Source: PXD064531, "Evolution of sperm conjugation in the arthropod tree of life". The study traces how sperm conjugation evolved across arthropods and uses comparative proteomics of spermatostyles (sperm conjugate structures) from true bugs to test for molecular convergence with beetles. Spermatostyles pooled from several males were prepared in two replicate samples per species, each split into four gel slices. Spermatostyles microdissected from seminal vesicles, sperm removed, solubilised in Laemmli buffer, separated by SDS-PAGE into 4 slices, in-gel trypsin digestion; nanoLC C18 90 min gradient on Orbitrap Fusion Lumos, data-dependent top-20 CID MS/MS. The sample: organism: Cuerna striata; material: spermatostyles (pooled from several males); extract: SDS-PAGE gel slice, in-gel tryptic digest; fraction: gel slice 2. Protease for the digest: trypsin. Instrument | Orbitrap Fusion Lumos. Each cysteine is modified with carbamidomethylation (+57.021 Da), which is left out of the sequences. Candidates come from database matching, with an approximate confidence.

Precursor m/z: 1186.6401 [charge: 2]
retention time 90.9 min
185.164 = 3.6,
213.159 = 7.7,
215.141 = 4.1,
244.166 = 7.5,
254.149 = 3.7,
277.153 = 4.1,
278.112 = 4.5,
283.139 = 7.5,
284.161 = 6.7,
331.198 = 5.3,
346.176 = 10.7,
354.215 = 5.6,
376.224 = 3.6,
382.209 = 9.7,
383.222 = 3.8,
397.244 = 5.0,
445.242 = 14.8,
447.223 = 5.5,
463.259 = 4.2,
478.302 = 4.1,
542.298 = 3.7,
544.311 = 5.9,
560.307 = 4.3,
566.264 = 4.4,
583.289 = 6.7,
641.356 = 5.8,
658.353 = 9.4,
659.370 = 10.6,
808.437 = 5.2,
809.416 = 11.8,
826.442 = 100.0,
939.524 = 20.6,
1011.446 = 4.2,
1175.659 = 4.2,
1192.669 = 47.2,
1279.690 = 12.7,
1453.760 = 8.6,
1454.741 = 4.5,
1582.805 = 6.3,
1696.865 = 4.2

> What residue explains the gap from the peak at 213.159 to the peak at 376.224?
The separation is 163.065, consistent with tyrosine (Y) at residue mass 163.063.

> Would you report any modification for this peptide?
None.

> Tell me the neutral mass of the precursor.
Subtract 1.00728 from the m/z and multiply the result by 2: 2371.266 Da.

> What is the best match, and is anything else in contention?
VLYSLTLESSSPGVIPANVNSPK
Reliability: 99%

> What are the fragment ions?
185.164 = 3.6 a2+,
213.159 = 7.7 b2+,
215.141 = 4.1 LT internal,
244.166 = 7.5 y2+,
254.149 = 3.7 PGV internal,
277.153 = 4.1 LY internal,
278.112 = 4.5 ?,
283.139 = 7.5 PAN internal,
284.161 = 6.7 ?,
331.198 = 5.3 y3+,
346.176 = 10.7 ?,
354.215 = 5.6 ?,
376.224 = 3.6 b3+,
382.209 = 9.7 PANV internal,
383.222 = 3.8 ?,
397.244 = 5.0 ?,
445.242 = 14.8 y4+,
447.223 = 5.5 ?,
463.259 = 4.2 b4+,
478.302 = 4.1 ?,
542.298 = 3.7 ?,
544.311 = 5.9 y5+,
560.307 = 4.3 ?,
566.264 = 4.4 ?,
583.289 = 6.7 ?,
641.356 = 5.8 ?,
658.353 = 9.4 y6+,
659.370 = 10.6 b6-H2O+,
808.437 = 5.2 y8-H2O+,
809.416 = 11.8 y8-NH3+,
826.442 = 100.0 y8+,
939.524 = 20.6 y9+,
1011.446 = 4.2 ?,
1175.659 = 4.2 ?,
1192.669 = 47.2 y12+,
1279.690 = 12.7 y13+,
1453.760 = 8.6 y15+,
1454.741 = 4.5 ?,
1582.805 = 6.3 y16+,
1696.865 = 4.2 ?